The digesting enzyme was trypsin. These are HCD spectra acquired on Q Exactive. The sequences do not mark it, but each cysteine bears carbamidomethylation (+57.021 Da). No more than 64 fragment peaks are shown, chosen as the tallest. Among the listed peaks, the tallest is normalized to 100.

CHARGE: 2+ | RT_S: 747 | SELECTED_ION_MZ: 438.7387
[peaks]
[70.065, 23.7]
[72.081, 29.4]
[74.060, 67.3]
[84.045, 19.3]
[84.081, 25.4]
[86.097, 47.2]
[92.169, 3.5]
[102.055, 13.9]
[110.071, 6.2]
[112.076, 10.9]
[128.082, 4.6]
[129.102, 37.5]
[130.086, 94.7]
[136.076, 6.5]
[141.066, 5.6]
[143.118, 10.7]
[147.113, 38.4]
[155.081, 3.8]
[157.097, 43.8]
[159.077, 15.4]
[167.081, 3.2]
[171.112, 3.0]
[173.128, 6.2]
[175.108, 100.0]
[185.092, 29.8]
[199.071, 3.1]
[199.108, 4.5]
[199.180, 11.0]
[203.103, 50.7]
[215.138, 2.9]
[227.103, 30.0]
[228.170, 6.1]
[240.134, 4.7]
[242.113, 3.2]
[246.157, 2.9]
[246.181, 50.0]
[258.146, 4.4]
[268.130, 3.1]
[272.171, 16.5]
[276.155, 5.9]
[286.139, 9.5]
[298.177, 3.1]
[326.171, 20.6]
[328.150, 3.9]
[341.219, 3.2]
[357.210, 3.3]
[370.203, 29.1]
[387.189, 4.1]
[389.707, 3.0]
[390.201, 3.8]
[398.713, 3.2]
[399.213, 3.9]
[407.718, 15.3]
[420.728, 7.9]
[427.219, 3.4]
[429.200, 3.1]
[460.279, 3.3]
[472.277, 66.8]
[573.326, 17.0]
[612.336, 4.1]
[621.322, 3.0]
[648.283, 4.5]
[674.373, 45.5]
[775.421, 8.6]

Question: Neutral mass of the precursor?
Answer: From (m/z − 1.00728) × 2 we get 875.463 Da.

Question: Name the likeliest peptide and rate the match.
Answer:
* TTTTPEVK (prob. 99%)

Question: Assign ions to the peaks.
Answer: a2 at 175.11 | y1-NH3 at 130.09 | a1 at 74.06 | y4 at 472.28 | b2 at 203.10 | y2 at 246.18 | y6 at 674.37 | y1 at 147.11 | y1-H2O at 129.10 | internal PE at 227.10 | b2-H2O at 185.09 | imm. V at 72.08 | imm. K-NH3 at 84.08 | imm. P at 70.07 | internal PEV at 326.17 | imm. E-H2O at 84.05 | y5 at 573.33 | imm. E at 102.06 | b3-H2O at 286.14 | y7 at 775.42 | y2-H2O at 228.17 | a3 at 276.16 | internal TP at 199.11 | b4-H2O at 387.19 | internal TPE at 328.15 | internal TPEV at 427.22 | y3-H2O at 357.21 | internal TTPE at 429.20 | internal TP-CO at 171.11